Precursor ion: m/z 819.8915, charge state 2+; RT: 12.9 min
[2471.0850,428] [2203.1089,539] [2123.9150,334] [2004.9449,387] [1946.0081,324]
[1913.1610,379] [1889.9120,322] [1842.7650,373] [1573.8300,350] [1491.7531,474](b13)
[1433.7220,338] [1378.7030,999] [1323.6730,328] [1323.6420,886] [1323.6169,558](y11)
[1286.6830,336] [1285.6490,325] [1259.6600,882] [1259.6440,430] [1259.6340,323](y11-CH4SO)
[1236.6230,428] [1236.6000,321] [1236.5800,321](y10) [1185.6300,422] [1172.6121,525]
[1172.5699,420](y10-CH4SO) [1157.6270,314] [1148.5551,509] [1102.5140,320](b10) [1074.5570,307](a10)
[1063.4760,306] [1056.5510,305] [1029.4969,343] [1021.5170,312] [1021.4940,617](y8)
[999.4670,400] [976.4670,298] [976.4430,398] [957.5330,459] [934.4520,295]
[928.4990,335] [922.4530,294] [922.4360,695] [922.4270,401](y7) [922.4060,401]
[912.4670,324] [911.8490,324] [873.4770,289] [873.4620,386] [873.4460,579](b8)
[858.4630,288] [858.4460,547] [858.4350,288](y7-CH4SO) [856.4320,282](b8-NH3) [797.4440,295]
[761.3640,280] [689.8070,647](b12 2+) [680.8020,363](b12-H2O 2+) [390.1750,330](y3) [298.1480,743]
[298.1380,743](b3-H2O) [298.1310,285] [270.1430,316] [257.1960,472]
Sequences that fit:
- DSLSSQVRTQM(ox)ELE: secure
Formula: C65H111N19O28S | Monoisotopic mass: 1637.7567 Da | Precursor error: +7.2 ppm | Cleavages seen: 9 of 13 | Source protein: Integral membrane protein 2C (ITM2C, Q9NQX7) | Precursor neutral mass: 1637.768 Da

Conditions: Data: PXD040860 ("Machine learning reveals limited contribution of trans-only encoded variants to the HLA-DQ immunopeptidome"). The sample material stems from Homo sapiens. Recorded for this sample: run type: fraction series; strain: IHW09013; material: HLA-homozygous B lymphoblastoid cells; medium: RPMI with 15% fetal bovine serum and sodium pyruvate; extract: HLA-DQ-bound peptides (SPVL3 antibody affinity eluate); fraction: RP-HPLC fraction 21. No protease was used to prepare these peptides. Spectrometer: TripleTOF 5600.